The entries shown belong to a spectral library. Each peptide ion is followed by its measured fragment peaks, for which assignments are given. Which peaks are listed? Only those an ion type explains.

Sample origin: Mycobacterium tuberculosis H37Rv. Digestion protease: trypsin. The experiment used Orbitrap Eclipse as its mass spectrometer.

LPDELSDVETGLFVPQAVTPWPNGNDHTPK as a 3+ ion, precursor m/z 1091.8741
120.080 319 imm F
226.118 539 internal-PQ
244.165 161 y2
256.145 111 internal-PW-CO
284.139 148 internal-PW
297.156 702 internal-PQA
327.202 101 y3-H2O
342.130 178 internal-PDE
396.225 444 internal-VPQA
455.215 259 b4
482.277 131 y4
497.273 314 internal-PQAVT
568.298 101 b5
631.802 168 y11²⁺
657.277 137 internal-PDELSD
682.326 114 y12²⁺
770.360 145 b7
869.434 134 b8
879.932 379 y16²⁺
961.449 133 y9-H2O
979.461 818 y9
1138.524 151 b11-H2O
1156.539 428 b11
1165.538 116 y10
1244.583 123 y11-H2O
1262.592 999 y11
1269.626 311 b12
1363.645 335 y12
1416.699 118 b13
1417.699 129 b13 iso1
1462.724 107 y13
1515.754 119 b14
Est. probability: 98%